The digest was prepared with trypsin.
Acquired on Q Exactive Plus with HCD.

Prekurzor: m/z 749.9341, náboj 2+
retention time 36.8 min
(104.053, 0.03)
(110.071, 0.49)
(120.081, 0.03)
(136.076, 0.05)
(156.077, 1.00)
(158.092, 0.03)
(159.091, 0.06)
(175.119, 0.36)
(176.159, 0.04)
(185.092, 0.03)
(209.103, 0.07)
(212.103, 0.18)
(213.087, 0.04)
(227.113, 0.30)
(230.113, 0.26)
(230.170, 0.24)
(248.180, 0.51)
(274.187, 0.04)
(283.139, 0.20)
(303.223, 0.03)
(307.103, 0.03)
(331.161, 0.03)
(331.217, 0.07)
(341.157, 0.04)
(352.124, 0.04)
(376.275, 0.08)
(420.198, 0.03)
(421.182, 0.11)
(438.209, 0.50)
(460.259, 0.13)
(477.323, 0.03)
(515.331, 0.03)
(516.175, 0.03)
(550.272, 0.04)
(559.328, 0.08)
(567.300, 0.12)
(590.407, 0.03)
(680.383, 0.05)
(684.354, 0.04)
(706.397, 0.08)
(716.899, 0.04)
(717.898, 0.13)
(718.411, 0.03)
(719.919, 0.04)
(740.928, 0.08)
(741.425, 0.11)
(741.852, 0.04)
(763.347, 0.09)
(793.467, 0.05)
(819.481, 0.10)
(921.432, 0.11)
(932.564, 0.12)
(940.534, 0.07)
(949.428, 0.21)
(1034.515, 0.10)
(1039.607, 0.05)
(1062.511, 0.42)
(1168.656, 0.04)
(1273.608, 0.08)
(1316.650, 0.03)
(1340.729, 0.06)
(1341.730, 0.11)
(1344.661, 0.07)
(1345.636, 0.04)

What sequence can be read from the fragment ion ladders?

Neutral mass 1497.854 Da (precursor m/z 749.9341, 2+).

y ladder as read from the C-terminus, with water plus a proton (19.018) as the base:
y1 175.119: +156.101 = R
y 567.300: +392.181 = a gap, left open
y 680.383: +113.083 = L/I
y 793.467: +113.084 = L/I
y 940.534: +147.067 = F
y 1039.607: +99.073 = V
y 1168.656: +129.049 = E
Last y -> MH+ (whole peptide): 330.20 = T with the terminal +229.16

b series, reading in from the N-terminus, initial value a proton (1.007):
b1 331.217: +330.210 = T with the terminal +229.16
b2 460.259: +129.042 = E
b3 559.328: +99.069 = V
b4 706.397: +147.069 = F
b5 819.481: +113.084 = L/I
b6 932.564: +113.083 = L/I

These singly charged ions give only part of the sequence: (tmt)-TEVFLL[gap 392.181]R. Mass does not tell L from I, so L stands for either.

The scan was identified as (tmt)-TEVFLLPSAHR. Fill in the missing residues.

392.181: PSAH, 392.181 by calculation
Total: 1497.851 Da calculated, 1497.854 Da from the precursor.

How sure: very high, 99%
Peak labels:
175.119: y1
567.300: y5
680.383: y6
793.467: y7
940.534: y8
1039.607: y9
1168.656: y10
331.217: b1
460.259: b2
559.328: b3
706.397: b4
819.481: b5
932.564: b6
158.092: y1-NH3
550.272: y5-NH3
303.223: a1
740.928: p-H2O++
741.425: p-NH3++
110.071: immonium H
120.081: immonium F
230.170: cleaved tag